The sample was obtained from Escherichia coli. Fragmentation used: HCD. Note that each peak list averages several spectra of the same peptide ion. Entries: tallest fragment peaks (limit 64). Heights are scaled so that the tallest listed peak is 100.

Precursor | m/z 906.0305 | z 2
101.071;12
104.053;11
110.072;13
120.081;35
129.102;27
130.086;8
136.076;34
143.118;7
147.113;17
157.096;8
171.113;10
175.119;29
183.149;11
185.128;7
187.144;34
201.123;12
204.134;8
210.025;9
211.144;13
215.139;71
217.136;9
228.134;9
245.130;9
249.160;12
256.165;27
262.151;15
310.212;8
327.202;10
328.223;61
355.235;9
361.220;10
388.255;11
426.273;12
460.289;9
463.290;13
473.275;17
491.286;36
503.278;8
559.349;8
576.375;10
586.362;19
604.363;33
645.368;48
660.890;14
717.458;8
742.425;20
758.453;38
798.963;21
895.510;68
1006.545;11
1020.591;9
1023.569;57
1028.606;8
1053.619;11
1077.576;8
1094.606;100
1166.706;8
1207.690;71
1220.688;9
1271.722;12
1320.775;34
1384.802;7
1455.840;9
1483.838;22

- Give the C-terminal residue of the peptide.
  R (arginine).

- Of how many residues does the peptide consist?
  16 residues.

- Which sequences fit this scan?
  TLLYLLAQHLGQVVSR
Probability correct: 99%

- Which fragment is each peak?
  1094.606 is y10, 1207.690 is y11, 215.139 is b2, 895.510 is y8, 328.223 is b3, 1023.569 is y9, 645.368 is y6, 758.453 is y7, 491.286 is b4, 1320.775 is y12, 187.144 is a2, 136.076 is immonium Y, 175.119 is y1, 1483.838 is y13, 798.963 is y14++, 742.425 is y13++, 586.362 is b5-H2O, 473.275 is b4-H2O, 262.151 is y2, 660.890 is y12++, 463.290 is a4, 110.072 is immonium H, 426.273 is LLAQ internal, 101.071 is immonium Q, 1006.545 is y9-NH3, 1053.619 is b9, 361.220 is y3, 327.202 is QVV internal, 171.113 is LG internal, 460.289 is y4, 228.134 is QV internal, 1077.576 is y10-NH3, 717.458 is b6, 503.278 is y9-H2O++, 310.212 is b3-H2O, 185.128 is LA internal, 143.118 is LG-CO internal

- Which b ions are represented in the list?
  b2, b3, b4, b6 and b9.

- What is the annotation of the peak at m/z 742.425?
  At m/z 742.425 the ion is y13++, which denotes the last 13 residues (YLLAQHLGQVVSR), charge 2+.

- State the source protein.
  Transcriptional regulatory protein CpxR (cpxR, P0AE88), residues 163 to 178.

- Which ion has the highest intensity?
  The signal at m/z 1094.606 corresponds to y10, namely the last 10 residues (AQHLGQVVSR), charge 1+.